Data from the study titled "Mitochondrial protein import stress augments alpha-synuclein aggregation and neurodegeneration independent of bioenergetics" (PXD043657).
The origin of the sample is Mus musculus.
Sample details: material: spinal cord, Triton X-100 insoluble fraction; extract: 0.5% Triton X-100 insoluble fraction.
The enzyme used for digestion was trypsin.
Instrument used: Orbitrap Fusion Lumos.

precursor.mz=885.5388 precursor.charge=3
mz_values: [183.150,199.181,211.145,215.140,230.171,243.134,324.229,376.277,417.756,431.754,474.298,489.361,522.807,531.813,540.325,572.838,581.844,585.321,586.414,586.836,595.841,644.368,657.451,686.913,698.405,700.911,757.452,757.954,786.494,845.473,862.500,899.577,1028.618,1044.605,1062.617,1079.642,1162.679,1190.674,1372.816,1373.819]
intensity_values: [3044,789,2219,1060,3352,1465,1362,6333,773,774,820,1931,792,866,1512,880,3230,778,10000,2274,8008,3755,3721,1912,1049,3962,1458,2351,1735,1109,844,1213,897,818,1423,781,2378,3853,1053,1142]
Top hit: [TMT6plex]-SREIFLSQPILLELEAPLK[TMT6plex] (99%)
Formula: C118[13C]8H210N26[15N]2O33; Precursor error: +4.6 ppm; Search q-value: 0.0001; Order taken from the database: S1-F5, L6-S7
Fragment annotation: y1 +K[TMT6plex] 376.277; y2 +L 489.361; y3 +P 586.414; y4 +A 657.451; y5 +E 786.494; y6 +L 899.577; y7 +E 1028.618; b5 862.500; b5^2+ 431.754; b7 +LS 1062.617; b7^2+ 531.813; b8 +Q 1190.674; b8^2+ 595.841; b9^2+ +P 644.368; b10^2+ +I 700.911; b11^2+ +L 757.452; b3-NH3 585.321; b4-NH3 698.405; b5-NH3 845.473; b7-H2O 1044.605; b7-H2O^2+ 522.807; b8-H2O^2+ 586.836; a8 1162.679; internal PI-CO 183.150; internal PI 211.145; internal EI-CO 215.140; internal EI 243.134; internal PIL 324.229; whole tag 230.171; b11^2+ 13C 757.954